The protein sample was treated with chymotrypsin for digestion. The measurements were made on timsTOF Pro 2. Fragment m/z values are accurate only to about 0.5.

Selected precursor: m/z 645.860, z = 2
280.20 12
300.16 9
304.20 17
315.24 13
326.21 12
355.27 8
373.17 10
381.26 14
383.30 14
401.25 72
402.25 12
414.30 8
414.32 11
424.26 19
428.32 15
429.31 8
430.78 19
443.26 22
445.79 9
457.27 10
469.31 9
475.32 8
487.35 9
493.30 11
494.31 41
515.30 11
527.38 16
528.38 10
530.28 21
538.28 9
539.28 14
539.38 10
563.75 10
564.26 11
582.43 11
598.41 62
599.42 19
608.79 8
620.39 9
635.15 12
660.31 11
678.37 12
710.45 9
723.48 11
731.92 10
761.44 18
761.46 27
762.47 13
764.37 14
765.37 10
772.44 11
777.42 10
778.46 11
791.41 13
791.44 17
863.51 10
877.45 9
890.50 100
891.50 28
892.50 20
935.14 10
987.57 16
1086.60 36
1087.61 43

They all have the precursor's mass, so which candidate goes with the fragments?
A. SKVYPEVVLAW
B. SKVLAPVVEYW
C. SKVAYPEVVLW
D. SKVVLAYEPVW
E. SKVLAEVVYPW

D
Matching b and y ions: 3 for A, 4 for B, 3 for C, 17 for D and 5 for E.

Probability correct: 0.99
Peak annotations:
y2: 304.20
b3: 315.24
y3: 401.25
y3 M+1: 402.25
b4: 414.32
b9++: 494.31
b5: 527.38
y4: 530.28
b6: 598.41
b6 M+1: 599.42
b7: 761.46
b7 M+1: 762.47
y6: 764.37
y7: 877.45
b8: 890.50
b8 M+1: 891.50
b9: 987.57
b10: 1086.60